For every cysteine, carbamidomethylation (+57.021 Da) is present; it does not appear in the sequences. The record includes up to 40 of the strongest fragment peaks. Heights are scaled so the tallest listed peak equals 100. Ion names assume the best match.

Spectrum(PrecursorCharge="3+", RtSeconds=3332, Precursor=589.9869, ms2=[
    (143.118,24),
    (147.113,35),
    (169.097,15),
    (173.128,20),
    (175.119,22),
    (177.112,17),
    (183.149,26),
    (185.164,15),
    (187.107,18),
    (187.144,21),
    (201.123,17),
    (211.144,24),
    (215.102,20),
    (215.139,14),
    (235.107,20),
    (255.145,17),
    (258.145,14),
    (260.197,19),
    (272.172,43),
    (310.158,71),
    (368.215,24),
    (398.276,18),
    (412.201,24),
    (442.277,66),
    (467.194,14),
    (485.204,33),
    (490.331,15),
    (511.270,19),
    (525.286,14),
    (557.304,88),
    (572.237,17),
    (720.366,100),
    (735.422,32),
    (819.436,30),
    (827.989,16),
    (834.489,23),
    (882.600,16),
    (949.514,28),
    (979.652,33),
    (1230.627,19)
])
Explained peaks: y1 (175.119), y2 (272.172), y4 (442.277), y5 (557.304), y6 (720.366), y7 (819.436), y9 (1230.627), b2 (215.102), b7 (949.514), y2-NH3 (255.145), a2 (187.107), internal PL-CO (183.149), internal PL (211.144), internal GK[+226.0776] (412.201), internal GK[+226.0776]V (511.270), internal LGK[+226.0776] (525.286), internal PLLGK[+226.0776] (735.422), internal PLLGK[+226.0776]V (834.489)
Candidates:
* VDPLLGK[+226.0776]VYDAVPR (fairly high)
Calculated monoisotopic mass: 1766.9389 Da
Share of listed intensity explained: 56%
Bonds covered: 8 of 13
From protein: BcDNA.GH11023 (Nulp1, Q9Y109)
Protein positions: 120-133
Observed mass: 1766.939 Da
Stretches of unproven order: V1-D2, P3-L5, G6-K7, A11-V12

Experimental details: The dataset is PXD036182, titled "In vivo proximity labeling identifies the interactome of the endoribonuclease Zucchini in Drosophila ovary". Sample: Drosophila melanogaster. Recorded for this sample: material: ovary; genotype: transgenic Zucchini-TurboID; treatment: bait: Zucchini-TurboID; extract: streptavidin-enriched biotinylated peptides. Peptides were produced with trypsin as the protease. The measurements used Orbitrap Eclipse as the mass spectrometer and HCD for fragmentation.